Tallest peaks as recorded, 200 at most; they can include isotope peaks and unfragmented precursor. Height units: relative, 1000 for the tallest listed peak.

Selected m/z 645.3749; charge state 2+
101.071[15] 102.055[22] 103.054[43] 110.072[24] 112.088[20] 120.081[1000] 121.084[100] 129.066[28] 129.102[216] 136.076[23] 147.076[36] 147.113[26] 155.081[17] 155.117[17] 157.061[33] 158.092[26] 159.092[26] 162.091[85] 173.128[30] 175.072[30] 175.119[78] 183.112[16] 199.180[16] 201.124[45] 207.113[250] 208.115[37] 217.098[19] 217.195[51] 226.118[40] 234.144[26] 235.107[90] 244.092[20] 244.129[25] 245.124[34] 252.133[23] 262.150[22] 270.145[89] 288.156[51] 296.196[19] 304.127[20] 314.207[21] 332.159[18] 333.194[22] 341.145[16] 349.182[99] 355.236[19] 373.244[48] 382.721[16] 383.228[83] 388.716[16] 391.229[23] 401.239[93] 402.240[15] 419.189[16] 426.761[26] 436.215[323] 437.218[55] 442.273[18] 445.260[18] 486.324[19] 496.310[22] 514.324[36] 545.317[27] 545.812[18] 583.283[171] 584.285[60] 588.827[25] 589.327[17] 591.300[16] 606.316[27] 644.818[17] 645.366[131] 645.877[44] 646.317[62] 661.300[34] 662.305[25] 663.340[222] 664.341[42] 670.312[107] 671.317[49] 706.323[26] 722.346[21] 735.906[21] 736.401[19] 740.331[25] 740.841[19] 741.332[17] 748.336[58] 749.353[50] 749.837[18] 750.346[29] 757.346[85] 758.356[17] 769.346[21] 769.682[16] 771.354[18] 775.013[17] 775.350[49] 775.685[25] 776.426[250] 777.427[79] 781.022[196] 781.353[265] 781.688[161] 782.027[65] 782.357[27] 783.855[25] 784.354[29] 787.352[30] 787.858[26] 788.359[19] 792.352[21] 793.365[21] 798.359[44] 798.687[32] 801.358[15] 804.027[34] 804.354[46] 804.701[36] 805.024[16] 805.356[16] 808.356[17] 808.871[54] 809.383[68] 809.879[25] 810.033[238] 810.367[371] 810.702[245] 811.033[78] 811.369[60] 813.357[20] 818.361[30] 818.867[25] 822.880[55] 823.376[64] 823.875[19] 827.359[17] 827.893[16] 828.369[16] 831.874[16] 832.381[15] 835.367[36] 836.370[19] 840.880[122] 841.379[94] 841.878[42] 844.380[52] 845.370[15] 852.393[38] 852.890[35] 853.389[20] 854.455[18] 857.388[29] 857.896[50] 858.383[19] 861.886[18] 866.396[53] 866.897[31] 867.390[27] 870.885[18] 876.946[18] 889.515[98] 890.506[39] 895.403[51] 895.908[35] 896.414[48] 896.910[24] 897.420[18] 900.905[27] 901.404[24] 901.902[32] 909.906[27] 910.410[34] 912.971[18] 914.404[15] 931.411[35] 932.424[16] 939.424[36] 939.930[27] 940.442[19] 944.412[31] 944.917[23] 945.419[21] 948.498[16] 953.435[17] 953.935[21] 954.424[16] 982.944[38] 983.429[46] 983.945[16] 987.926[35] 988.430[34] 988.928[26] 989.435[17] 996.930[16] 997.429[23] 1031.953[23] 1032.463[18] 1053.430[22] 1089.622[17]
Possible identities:
  LSSLIIGSSKER (99%)
Modified residues: none | Chemical formula: C55H100N16O19 | Monoisotopic mass: 1288.7351 Da | Mass error: +0.1 ppm | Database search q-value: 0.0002 | Source protein: La-related protein 4B (Larp4b, Q6A0A2) | Position in protein: 556-567
Labelled peaks: 776.43 -> y7 | 663.34 -> y6 | 889.52 -> y8 | 401.24 -> b4 | 270.15 -> b3-H2O | 383.23 -> b4-H2O | 777.43 -> y7 13C | 175.12 -> y1 | 288.16 -> b3 | 373.24 -> a4 | 201.12 -> b2 | 664.34 -> y6 13C | 514.32 -> b5 | 173.13 -> a2 | 545.32 -> y10++ | 606.32 -> y5 | 158.09 -> y1-NH3 | 588.83 -> y11++ | 102.06 -> Imm-E | 496.31 -> b5-H2O | 112.09 -> Imm-R-NH3 | 445.26 -> y8++ | 1089.62 -> y10 | 589.33 -> y11++ 13C | 388.72 -> y7++ | 183.11 -> b2-H2O | 402.24 -> b4 13C

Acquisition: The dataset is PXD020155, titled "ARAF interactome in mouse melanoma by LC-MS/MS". Sample from Mus musculus. The peptides result from digestion with trypsin. Precursors were fragmented using HCD; instrument: Q Exactive HF-X.